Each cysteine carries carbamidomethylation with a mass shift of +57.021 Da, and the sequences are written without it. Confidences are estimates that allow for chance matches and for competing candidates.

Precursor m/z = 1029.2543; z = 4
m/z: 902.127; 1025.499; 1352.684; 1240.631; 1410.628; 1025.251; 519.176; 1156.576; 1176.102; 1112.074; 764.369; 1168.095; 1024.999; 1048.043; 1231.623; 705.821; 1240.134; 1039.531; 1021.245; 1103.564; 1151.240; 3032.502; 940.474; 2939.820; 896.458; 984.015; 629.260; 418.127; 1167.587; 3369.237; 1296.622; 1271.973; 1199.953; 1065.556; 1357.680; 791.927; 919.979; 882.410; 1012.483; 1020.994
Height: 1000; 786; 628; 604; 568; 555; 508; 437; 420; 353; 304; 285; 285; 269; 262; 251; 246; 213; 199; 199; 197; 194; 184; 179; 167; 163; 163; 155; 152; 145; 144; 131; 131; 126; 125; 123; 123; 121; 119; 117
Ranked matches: {"[+42.0106]-MEDTKPPLGGNNNPQQQQQQQQLLYQHQLQQQQR": "fairly high, 90%"}
Modifications: acetylation on the N-terminus; Chemical formula: C172H273N57O59S; Mass error: +1.1 ppm; Bond coverage: 12 of 33; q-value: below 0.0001; Order not fixed by the main ion series: M1-D3, P6-N13, P14-Q15, L23-Q26, H27-R34
Annotation:
902.127 → y21+++
1025.499 → prec-NH3++++ 2nd isotope
1352.684 → y21++
1240.631 → y19++ isotope
1410.628 → b13
1025.251 → prec-NH3++++ isotope
519.176 → b4
1156.576 → y29+++
1176.102 → y18++
1112.074 → y17++
1168.095 → y18-NH3++ isotope
1024.999 → prec-NH3++++
1048.043 → y16++
1231.623 → y19-NH3++
705.821 → b13++
1240.134 → y19++
1039.531 → y16-NH3++
1103.564 → y17-NH3++
984.015 → y15++
629.260 → b5-H2O
418.127 → b3
1167.587 → y18-NH3++
1065.556 → y8
791.927 → y12++
919.979 → y14++
882.410 → b16++

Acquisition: Species of origin: Arabidopsis thaliana. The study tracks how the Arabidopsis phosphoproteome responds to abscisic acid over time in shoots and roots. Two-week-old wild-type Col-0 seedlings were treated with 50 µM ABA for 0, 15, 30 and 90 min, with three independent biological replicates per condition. Sample conditions: strain: Col-0; genotype: wild type; material: root; treatment: abscisic acid (ABA); dose: 50 µM; time: 0 min; extract: phosphopeptide enrichment (HAMMOC). Digested with trypsin. These are HCD spectra acquired on Q Exactive.